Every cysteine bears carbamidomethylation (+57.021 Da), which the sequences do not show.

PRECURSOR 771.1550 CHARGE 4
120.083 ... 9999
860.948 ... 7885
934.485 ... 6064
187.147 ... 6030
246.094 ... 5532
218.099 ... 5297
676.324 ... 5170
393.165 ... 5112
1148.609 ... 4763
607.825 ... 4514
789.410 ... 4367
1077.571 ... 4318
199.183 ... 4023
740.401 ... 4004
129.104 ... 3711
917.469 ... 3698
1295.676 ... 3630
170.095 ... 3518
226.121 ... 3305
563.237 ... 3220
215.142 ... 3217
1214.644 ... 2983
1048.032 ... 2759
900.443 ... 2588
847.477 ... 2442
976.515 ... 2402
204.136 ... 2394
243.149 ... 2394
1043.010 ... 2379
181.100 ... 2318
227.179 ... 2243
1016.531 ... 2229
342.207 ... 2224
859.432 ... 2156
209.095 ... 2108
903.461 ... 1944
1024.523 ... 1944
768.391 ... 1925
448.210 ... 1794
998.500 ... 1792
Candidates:
1) NKPVDFDALLHGVNAEFPTVQILDEDGK (confidence 90%)
PTMs: none
Calculated monoisotopic mass: 3080.5455 Da
Error: +14.7 ppm
Explained intensity: 53%
Species: Carnobacterium divergens
Observed mass: 3080.591 Da
Order not fixed by the main ion series: N1-K2, P3-E16, P18-T19, E25-D26, G27-K28
Annotated peaks:
120.083	F immonium
129.104	y1-H2O
199.183	LL-CO internal
204.136	y2
226.121	b2-NH3
227.179	LL internal
243.149	b2
342.207	ILD internal
448.210	y4
563.237	y5
607.825	y11++
676.324	y6
789.410	y7
860.948	b16++
900.443	y8-NH3
917.469	y8
934.485	b17++
1016.531	y9
1024.523	b19-H2O++
1214.644	y11

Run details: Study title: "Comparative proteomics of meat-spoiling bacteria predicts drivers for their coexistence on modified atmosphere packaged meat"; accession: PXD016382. Sample conditions: material: bacterial cells; medium: meat simulation medium; time: exponential growth phase. The digesting enzyme was trypsin. The mass spectrometer used was Q Exactive HF-X, with HCD as the fragmentation method.